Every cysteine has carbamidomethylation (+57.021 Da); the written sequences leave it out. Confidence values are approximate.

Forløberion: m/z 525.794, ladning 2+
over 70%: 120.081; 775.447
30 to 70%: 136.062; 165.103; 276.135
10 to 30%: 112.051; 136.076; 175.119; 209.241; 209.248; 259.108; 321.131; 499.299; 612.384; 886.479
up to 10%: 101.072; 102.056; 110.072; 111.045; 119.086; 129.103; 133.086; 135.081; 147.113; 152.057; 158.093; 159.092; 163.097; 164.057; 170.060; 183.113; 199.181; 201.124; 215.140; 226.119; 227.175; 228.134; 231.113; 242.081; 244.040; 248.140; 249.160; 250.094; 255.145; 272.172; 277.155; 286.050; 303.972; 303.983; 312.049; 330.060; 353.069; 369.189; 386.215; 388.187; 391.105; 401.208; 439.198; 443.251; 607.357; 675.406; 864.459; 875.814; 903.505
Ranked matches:
#1 FQYLLNPR	probable
Modified residues: none
Chemical formula: C50H75N13O12
Share of listed intensity explained: 60%
Assignments: imm Q at 101.072 | imm F at 120.081 | imm Y at 136.076 | y1-NH3 at 158.093 | y1 at 175.119 | internal LL-CO at 199.181 | internal LL at 227.175 | internal LN at 228.134 | a2 at 248.140 | internal YL-CO at 249.160 | y2-NH3 at 255.145 | b2-NH3 at 259.108 | y2 at 272.172 | b2 at 276.135 | internal YL at 277.155 | y3-NH3 at 369.189 | y3 at 386.215 | b3 at 439.198 | y4 at 499.299 | y5 at 612.384 | y6 at 775.447 | y7-NH3 at 886.479 | y7 at 903.505

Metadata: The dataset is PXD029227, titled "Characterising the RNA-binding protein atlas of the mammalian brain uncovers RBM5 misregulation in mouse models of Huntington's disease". Sample species: Mus musculus. Recorded for this sample: material: brain hemisphere dissociated cells; genotype: wild type (R6/2 littermate); treatment: UV cross-linked (254 nm); extract: oligo(dT) pull-down of RNA-bound peptides; method: Q Exactive HF, C18 nanoLC, DDA. For digestion, trypsin was used. Acquired with HCD fragmentation.